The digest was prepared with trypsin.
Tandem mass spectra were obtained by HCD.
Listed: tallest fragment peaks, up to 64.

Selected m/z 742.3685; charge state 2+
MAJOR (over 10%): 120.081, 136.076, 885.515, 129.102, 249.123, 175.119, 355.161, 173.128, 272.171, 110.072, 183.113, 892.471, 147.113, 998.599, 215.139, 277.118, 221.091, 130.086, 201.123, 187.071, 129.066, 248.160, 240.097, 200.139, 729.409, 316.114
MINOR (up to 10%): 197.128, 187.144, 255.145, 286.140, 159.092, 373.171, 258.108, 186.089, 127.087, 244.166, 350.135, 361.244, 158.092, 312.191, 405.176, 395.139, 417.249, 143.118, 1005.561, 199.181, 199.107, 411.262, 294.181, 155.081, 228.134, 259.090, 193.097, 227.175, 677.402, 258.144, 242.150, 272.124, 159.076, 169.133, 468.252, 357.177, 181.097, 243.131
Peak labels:
136.076,Y immonium
175.119,y1
272.171,y2
892.471,y7
221.091,b2
729.409,y6
316.114,internal GEE
255.145,y2-NH3
350.135,b3
158.092,y1-NH3
395.139,internal YC(cam)A
1005.561,y8
193.097,a2
Rank 1: YGEEIYC(cam)AIIPR
Posterior probability: 0.99
Lower-ranked matches: nothing close
PTMs: carbamidomethylation on C7
Chemical formula: C67H102N16O20S
Monoisotopic mass: 1482.7177 Da
Explained intensity: 23%
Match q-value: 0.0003
Neutral mass: 1482.722 Da